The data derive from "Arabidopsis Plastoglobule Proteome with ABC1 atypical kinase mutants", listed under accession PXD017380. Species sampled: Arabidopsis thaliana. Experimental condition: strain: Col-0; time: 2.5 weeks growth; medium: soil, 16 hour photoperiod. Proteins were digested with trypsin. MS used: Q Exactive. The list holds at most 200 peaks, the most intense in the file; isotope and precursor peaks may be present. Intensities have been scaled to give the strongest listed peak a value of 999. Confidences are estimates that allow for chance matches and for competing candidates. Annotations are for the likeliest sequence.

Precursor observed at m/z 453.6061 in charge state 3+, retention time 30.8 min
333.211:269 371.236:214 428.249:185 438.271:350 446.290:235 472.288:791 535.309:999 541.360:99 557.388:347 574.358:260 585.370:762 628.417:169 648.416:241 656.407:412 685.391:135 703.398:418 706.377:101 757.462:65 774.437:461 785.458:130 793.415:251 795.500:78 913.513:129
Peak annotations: [(333.211, "y3"), (371.236, "b3"), (428.249, "int(QLVS)"), (446.290, "y4"), (472.288, "b4"), (574.358, "y5"), (585.370, "b5"), (628.417, "a6"), (656.407, "b6"), (685.391, "y6-H2O"), (703.398, "y6"), (774.437, "y7"), (785.458, "b7"), (913.513, "b8")]
Proposed peptide: RTLTLAEQLVSK (99%)
Mods: none
Calculated monoisotopic mass: 1357.7929 Da
Precursor mass error: +2.6 ppm
Explained intensity: 64%
Bond coverage: 7 of 11
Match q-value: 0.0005
Measured neutral mass: 1357.796 Da
Order not fixed by the main ion series: R1-L3, V10-K12